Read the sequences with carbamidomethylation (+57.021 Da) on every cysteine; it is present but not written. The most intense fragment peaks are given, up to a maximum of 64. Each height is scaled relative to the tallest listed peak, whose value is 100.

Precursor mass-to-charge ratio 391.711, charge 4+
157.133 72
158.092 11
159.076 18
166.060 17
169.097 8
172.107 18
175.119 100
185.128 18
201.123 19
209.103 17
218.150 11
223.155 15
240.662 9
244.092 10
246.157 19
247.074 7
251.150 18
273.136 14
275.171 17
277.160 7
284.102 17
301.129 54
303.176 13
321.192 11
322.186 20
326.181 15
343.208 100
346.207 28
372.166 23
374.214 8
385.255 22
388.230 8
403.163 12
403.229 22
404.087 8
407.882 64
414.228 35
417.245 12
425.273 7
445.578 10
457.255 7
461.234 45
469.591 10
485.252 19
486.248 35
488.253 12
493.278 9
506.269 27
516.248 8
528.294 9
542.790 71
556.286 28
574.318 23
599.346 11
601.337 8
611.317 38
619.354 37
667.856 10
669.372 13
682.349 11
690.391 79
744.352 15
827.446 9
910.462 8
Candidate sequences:
  SAALHLARPEDLDR (prob. 99%)
Modified residues: none; Chemical formula: C66H110N22O22; Calculated mass: 1562.8165 Da; Cleavages seen: 8 of 13; From protein: Acetyltransferase, GNAT family (SPO2471, Q5LQL7); Location: 2-15; Taxon: Ruegeria pomeroyi
Fragment ions:
158.092  y1-NH3
159.076  b2
175.119  y1
322.186  int ALH
403.229  y3
407.882  y10 3+
445.578  y11 3+
486.248  y8 2+
542.790  y9 2+
611.317  y10 2+
667.856  y11 2+
744.352  y6
Probably co-isolated: ALYHALYPAR, 3+, precursor 392.22. Ions: b2 185.128, y2 246.157, y3 343.208, b4 485.252, y4 506.269, b5 556.286, y5 619.354, b6 669.372, y6 690.391, y7 827.446

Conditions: Species in the dataset: Alteromonas macleodii and Ruegeria pomeroyi DSS-3. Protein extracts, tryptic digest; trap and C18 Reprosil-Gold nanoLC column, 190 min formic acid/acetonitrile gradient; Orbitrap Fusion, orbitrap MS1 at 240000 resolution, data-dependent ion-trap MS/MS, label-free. Sample details: strain: DSS-3; material: cells; medium: acetate. Proteolysis was carried out with trypsin. Instrument used: Orbitrap Fusion.